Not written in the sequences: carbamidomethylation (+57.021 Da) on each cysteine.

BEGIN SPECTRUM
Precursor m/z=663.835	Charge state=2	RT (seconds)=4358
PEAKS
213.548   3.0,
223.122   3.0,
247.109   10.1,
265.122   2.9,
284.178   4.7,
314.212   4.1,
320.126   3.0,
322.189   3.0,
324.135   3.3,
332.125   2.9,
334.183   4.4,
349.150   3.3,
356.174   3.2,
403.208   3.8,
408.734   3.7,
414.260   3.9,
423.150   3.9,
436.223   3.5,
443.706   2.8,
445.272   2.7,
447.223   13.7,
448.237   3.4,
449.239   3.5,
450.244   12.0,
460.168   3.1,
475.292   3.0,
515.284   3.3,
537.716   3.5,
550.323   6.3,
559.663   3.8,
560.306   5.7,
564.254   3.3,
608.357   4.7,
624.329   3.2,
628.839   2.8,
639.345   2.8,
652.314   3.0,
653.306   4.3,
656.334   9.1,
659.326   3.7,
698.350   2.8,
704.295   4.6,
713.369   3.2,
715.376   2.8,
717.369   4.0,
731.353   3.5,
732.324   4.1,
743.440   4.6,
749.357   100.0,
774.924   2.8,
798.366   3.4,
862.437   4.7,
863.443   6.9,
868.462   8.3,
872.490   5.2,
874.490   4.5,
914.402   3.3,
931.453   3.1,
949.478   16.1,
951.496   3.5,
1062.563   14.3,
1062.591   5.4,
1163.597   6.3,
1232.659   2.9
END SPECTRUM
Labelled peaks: 322.189 is y2 +FR, 450.244 is y3 +Q, 652.314 is y5 +SD, 749.357 is y6 +P, 862.437 is y7 +L, 949.478 is y8 +S, 1062.563 is y9 +L, 1163.597 is y10 +T, 265.122 is b2 +YT, 731.353 is y6-H2O, 732.324 is y6-NH3, 931.453 is y8-H2O, 247.109 is b2-H2O, 447.223 is b4-H2O, 560.306 is b5-H2O
Putative peptide: YTLSLPSDQFR
Estimated confidence: 0.99
Mods: none
Monoisotopic mass: 1325.6616 Da
Explained intensity: 51%
Bond coverage: 8 of 10
Source protein: Probable ubiquitin carboxyl-terminal hydrolase 12 (ubp12, O60079)
Location: 209-219
Protein's organism: Schizosaccharomyces pombe
Precursor neutral mass: 1325.655 Da

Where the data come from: The sample was prepared from Schizosaccharomyces pombe 927. Cleavage enzyme: trypsin. Tandem mass spectra were obtained on timsTOF Pro.